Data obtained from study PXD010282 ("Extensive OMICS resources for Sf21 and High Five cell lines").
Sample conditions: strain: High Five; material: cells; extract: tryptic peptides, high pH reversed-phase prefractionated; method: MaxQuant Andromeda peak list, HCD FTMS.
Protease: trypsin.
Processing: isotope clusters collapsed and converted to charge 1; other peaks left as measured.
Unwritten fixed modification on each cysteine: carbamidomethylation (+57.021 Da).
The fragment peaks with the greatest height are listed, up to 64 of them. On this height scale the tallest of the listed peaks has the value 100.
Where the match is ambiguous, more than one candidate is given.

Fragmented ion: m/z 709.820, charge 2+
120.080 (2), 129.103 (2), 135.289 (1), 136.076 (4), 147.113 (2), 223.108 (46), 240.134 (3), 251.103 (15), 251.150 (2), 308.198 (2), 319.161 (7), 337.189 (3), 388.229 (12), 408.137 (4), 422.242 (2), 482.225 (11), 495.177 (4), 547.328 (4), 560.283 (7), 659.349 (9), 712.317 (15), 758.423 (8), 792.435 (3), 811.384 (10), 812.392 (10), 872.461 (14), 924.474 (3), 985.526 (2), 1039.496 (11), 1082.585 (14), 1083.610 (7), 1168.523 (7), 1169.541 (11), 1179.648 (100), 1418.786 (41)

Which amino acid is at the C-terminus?
Lysine, i.e. K.

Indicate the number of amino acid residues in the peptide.
The peptide has 12 residues.

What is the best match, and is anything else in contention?
1) SYEDIVTEYGDK - 99%

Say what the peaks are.
129.103 is y1-18; 136.076 is Y immonium; 147.113 is y1; 223.108 is a2; 251.103 is b2; 319.161 is y3; 408.137 is int(YED); 482.225 is y4; 495.177 is b4; 712.317 is y6; 811.384 is y7; 812.392 is y7 iso1; 924.474 is y8; 1039.496 is y9

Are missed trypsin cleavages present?
Zero.

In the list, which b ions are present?
b2 and b4.